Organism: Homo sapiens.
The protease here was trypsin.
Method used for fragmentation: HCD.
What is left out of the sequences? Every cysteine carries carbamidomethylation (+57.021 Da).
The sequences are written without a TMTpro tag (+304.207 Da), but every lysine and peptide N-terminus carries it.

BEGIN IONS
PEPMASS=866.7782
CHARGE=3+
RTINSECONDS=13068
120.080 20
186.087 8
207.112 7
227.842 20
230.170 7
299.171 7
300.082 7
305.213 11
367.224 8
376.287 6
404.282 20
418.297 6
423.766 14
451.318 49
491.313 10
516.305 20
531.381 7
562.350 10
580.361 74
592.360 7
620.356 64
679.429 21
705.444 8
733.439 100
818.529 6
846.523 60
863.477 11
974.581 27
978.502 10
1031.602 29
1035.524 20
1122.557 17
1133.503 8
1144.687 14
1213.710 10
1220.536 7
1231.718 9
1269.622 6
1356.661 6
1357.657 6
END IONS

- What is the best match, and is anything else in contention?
    VSELLQGLSFSGDS(ph)DVEK, probability 0.99

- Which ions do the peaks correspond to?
  120.080: immonium F
186.087: int. QG
299.171: int. LQG
305.213: tag ion
376.287: a1
404.282: b1
451.318: y1
491.313: b2
562.350: y2-H2O
580.361: y2
592.360: a3
620.356: b3
679.429: y3
705.444: a4
733.439: b4
818.529: a5
846.523: b5
863.477: y5-H3PO4
974.581: b6
978.502: y6-H3PO4
1031.602: b7
1035.524: y7-H3PO4
1122.557: y8-H3PO4
1133.503: y7
1144.687: b8
1213.710: b9-H2O
1220.536: y8
1231.718: b9
1269.622: y9-H3PO4
1356.661: y10-H3PO4
1357.657: y10-H3PO4 isotope

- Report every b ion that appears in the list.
  b1, b2, b3, b4, b5, b6, b7, b8 and b9.

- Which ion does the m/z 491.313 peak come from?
  m/z 491.313, ion b2, the first 2 residues (VS), charge 1+.

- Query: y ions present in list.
  y1, y2, y3, y7 and y8.

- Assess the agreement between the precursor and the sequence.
  Calculation gives m/z 866.7780, hence an error of +0.2 ppm.